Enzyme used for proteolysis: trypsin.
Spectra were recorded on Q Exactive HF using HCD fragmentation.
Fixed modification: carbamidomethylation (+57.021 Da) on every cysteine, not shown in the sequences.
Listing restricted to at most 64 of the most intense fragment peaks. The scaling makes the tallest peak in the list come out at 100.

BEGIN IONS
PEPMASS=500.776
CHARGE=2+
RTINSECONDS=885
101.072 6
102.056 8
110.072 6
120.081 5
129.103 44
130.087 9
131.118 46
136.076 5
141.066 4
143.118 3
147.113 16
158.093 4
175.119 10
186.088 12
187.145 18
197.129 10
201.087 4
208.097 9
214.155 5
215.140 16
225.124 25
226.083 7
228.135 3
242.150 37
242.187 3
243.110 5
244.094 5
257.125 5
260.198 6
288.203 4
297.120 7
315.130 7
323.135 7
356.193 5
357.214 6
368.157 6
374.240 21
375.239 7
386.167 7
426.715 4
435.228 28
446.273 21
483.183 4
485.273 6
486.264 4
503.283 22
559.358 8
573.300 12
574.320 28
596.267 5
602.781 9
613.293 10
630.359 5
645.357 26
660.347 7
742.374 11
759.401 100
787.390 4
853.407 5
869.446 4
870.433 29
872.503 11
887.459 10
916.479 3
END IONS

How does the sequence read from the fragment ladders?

Taking the precursor at m/z 500.776 with its charge of 2+, we get a neutral mass of 999.537 Da.

Series: y; read from: C-terminus; start: water plus a proton (19.018):
y1 147.113: +128.095 = K
y2 260.198: +113.085 = L/I
y3 374.240: +114.042 = N
y4 503.283: +129.043 = E
y5 574.320: +71.037 = A
y6 645.357: +71.037 = A
y7 759.401: +114.044 = N
y8 887.459: +128.058 = Q
Subtract the last y ion from the whole peptide (MH+): 113.09 = L/I

Start at 1.007 (a proton) and follow the b series from the N-terminus:
b2 242.150: +241.143 = tentatively L/I + Q, order unknown
b3 356.193: +114.043 = N

The matched peptide reads IQNAAENLK and has a calculated mass of 999.535 Da. The masses do not tell L from I, so that choice is not read from the ladders.

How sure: high, 99%
Peak identities: y1 (147.113), y2 (260.198), y3 (374.240), y4 (503.283), y5 (574.320), y6 (645.357), y7 (759.401), y8 (887.459), b2 (242.150), b3 (356.193), y1-H2O (129.103), y1-NH3 (130.087), y2-H2O (242.187), y3-NH3 (357.214), y4-H2O (485.273), y7-NH3 (742.374), y8-H2O (869.446), y8-NH3 (870.433), y8-H2O++ (435.228), b2-NH3 (225.124), a2 (214.155), internal NA-CO (158.093), internal NA (186.088), internal AE (201.087), internal EN-H2O (226.083), internal NL (228.135), internal QN (243.110), internal EN (244.094), internal NAA (257.125), internal AEN-H2O (297.120), internal AEN (315.130), internal NAAE (386.167), immonium Q (101.072), immonium E (102.056)